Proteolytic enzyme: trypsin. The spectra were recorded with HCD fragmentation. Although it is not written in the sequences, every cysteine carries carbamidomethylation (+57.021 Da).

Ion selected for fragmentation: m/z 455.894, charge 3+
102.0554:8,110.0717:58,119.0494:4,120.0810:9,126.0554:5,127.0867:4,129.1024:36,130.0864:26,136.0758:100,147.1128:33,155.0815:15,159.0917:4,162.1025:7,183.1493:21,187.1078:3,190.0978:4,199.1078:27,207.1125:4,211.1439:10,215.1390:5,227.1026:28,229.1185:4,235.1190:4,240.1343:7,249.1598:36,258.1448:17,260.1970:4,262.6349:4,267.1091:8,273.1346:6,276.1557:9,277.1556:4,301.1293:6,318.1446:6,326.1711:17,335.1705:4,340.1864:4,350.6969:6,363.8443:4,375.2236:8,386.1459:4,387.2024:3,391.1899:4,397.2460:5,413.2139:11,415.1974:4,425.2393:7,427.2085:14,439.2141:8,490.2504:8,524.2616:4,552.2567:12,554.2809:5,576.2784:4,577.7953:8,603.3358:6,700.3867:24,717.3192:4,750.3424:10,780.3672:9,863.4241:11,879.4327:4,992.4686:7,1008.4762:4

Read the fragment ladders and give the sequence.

With a charge of 3+, the precursor at m/z 455.894 amounts to 1364.660 Da as a neutral molecule.

y series, reading in from the C-terminus, initial value water plus a proton (19.018):
y1 147.1128: +128.0950 = K
y2 276.1557: +129.0429 = E
y3 413.2139: +137.0582 = H
y4 576.2784: +163.0645 = Y
y6 750.3424: +174.0640 = maybe S + S
y7 863.4241: +113.0817 = L/I
y8 992.4686: +129.0445 = E
Going from the last y ion to the whole peptide (MH+): 373.20 = a gap, left open

Sequence with mass gaps: [373.20]EL[174.0640]YHEK. I and L are not distinguished.

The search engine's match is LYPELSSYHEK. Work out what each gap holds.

LYP accounts for the 373.20 gap (calc. 373.200).
SS accounts for the 174.0640 gap (calc. 174.064).
The whole peptide comes to 1364.661 Da, against 1364.660 measured.

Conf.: high
Identified fragments: {"immonium E": 102.06, "immonium H": 110.07, "y1-H2O": 129.10, "y1-NH3": 130.09, "immonium Y": 136.08, "y1": 147.11, "int(PE-CO)": 199.11, "y3++": 207.11, "int(PE)": 227.10, "a2": 249.16, "y2-H2O": 258.14, "int(HE)": 267.11, "int(YH-CO)": 273.13, "y2": 276.16, "b2": 277.16, "int(YH)": 301.13, "int(PEL)": 340.19, "y9+++": 363.84, "y3": 413.21, "y4": 576.28, "y6": 750.34, "y7": 863.42, "y8": 992.47}